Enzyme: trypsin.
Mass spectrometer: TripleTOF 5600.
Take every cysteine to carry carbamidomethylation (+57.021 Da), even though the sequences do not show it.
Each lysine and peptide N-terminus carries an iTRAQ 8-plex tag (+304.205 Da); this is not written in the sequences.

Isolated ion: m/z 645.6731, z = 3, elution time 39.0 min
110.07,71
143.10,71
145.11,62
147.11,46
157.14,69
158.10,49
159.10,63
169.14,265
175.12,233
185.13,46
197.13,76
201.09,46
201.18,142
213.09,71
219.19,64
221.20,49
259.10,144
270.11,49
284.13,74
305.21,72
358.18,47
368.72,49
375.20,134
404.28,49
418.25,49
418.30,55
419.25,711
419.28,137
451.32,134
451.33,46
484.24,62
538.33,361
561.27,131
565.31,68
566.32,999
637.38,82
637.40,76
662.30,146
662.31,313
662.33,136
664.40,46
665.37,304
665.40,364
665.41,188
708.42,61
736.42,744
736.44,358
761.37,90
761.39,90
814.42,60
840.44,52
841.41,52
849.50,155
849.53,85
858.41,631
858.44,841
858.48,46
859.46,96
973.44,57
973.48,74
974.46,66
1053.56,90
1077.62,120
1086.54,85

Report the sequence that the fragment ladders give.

In neutral form, the 3+ precursor at m/z 645.6731 has a mass of 1933.997 Da.

y series (read from the C-terminus; start 19.018, water plus a proton):
y1 175.12: +156.10 = R
y3 375.20: +200.08 = tentatively A + E, order unknown
y 561.27: +186.07 = tentatively W, or A + D, or E + G, order unknown
y 662.31: +101.04 = T
y 761.37: +99.06 = V
y 858.44: +97.07 = P
y 973.48: +115.04 = D
Remaining mass between the last y ion and MH+: 961.52 = a gap, not read here

Take a proton (1.007) as the start and read the b series from the N-terminus:
b1 419.25: +418.24 = N with the terminal +304.21
b2 566.32: +147.07 = F
b3 665.40: +99.08 = V
b4 736.42: +71.02 = A
b 1077.62: +341.20 = a gap, not read here

From b 736.42, y 973.48 and the neutral mass: 226.11 = tentatively E + P, order unknown

From these steps alone: NFVA<gap 226.11>DPVT<gap 186.07><gap 200.08>R.

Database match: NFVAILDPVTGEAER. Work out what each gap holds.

IL weighs 226.168, for the gap of 226.11.
GE weighs 186.064, for the gap of 186.07.
AE weighs 200.080, for the gap of 200.08.
The whole peptide comes to 1934.042 Da, against 1933.997 measured.

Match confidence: confident, 99%
Peak annotations: {"175.12": "y1+", "375.20": "y3+", "561.27": "y5+", "662.31": "y6+", "761.37": "y7+", "858.44": "y8+", "973.48": "y9+", "1086.54": "y10+", "419.25": "b1+", "566.32": "b2+", "665.40": "b3+", "736.42": "b4+", "849.53": "b5+", "1077.62": "b7+", "358.18": "y3-NH3+", "841.41": "y8-NH3+", "538.33": "a2+", "637.40": "a3+", "201.09": "internal EA", "213.09": "internal DP", "484.24": "internal PVTGE", "305.21": "tag ion"}